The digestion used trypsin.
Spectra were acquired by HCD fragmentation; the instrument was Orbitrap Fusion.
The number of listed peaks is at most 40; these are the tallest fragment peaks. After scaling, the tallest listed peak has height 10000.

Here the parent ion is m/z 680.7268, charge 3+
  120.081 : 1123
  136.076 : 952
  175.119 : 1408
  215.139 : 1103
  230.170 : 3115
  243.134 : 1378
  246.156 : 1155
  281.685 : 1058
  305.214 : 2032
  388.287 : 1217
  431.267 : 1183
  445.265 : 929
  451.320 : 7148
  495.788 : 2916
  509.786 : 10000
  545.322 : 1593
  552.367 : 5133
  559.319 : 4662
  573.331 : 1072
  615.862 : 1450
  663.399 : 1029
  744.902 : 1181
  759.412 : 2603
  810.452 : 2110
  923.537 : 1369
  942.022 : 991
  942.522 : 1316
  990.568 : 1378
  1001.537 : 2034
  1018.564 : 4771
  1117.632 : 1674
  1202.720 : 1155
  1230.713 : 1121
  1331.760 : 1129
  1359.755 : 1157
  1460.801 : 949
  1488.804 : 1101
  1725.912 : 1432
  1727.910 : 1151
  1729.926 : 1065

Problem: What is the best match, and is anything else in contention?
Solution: [TMTpro]-REWLEVLEETK[TMTpro], probability 99%

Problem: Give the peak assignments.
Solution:
215.139,int(LE-28)
243.134,int(LE)
305.214,whole tag
445.265,b(4)^2
451.320,y(1)
509.786,b(5)^2
552.367,y(2)
559.319,b(6)^2
573.331,b(2)-17
615.862,b(7)^2
663.399,y(3)-18
744.902,b(9)^2
759.412,b(3)-17
810.452,y(4)
923.537,y(5)
990.568,a(5)
1001.537,b(5)-17
1018.564,b(5)
1117.632,b(6)
1202.720,a(7)
1230.713,b(7)
1331.760,a(8)
1359.755,b(8)
1460.801,a(9)
1488.804,b(9)